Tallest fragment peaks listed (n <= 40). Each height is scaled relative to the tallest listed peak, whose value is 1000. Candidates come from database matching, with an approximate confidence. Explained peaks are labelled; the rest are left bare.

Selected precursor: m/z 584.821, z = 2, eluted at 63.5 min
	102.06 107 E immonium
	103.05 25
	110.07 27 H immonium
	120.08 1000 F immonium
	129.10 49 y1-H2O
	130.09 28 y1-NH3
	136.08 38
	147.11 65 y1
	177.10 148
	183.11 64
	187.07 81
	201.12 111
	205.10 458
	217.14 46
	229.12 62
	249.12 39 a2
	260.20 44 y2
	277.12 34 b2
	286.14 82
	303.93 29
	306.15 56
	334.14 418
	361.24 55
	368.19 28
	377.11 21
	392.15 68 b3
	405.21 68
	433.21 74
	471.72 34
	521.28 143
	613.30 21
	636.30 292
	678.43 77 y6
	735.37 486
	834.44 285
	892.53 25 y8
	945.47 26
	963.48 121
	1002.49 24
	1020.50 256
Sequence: FEDVPIAHIK
Chance of being right: 99%
Mods: none; Backbone bonds with an ion: 5 of 9; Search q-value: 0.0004; Protein match: Small ribosomal subunit protein uS11m (Mrps11, Q9DCA2); Residues: 77-86; Neutral mass: 1167.627 Da; Residues the ladder does not order: F1-E2, P5-H8

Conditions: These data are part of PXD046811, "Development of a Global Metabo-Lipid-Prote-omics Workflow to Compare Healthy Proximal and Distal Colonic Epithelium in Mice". Biological source: Mus musculus. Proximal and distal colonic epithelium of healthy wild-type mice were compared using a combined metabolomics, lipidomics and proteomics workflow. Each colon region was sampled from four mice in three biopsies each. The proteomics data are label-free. MTBE/MeOH/NH4Cl extraction; protein pellet lysed in urea, reduced, alkylated, trypsin digested, C18 desalted; nanoLC Q Exactive HF-X, DDA, positive mode. Experimental condition: genotype: wild type; health: healthy. Protease: trypsin. MS instrument: Q Exactive HF-X | fragmentation: HCD.